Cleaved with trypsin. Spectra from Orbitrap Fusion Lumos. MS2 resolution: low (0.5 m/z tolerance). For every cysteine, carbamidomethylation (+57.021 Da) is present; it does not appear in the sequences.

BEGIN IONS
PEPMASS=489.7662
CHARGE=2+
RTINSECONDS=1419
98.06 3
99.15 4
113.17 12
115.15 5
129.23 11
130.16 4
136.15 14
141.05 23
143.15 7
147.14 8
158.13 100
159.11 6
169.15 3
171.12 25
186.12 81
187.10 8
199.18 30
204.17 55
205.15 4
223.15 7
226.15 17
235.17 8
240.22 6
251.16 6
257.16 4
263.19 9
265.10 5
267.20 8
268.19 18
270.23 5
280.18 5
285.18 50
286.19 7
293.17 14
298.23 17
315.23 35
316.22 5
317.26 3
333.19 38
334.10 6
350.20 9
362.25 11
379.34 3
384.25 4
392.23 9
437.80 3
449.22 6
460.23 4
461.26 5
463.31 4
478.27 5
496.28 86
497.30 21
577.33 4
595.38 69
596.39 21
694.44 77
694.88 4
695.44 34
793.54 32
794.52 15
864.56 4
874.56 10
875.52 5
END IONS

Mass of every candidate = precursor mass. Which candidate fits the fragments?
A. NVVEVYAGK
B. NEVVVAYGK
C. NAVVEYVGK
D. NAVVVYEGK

The answer is D. Matched b and y ions: 5 for A, 4 for B, 10 for C and 12 for D.

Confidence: 99%
Interpreted peaks: 129.23 y1-H2O | 136.15 imm Y | 147.14 y1 | 158.13 a2 | 169.15 b2-NH3 | 186.12 b2 | 204.17 y2 | 257.16 a3 | 267.20 b3-H2O | 268.19 b3-NH3 | 285.18 b3 | 298.23 y5++ | 315.23 y3-H2O | 333.19 y3 | 384.25 b4 | 478.27 y4-H2O | 496.28 y4 | 497.30 y4 iso1 | 577.33 y5-H2O | 595.38 y5 | 596.39 y5 iso1 | 694.44 y6 | 793.54 y7 | 794.52 y7 iso1 | 864.56 y8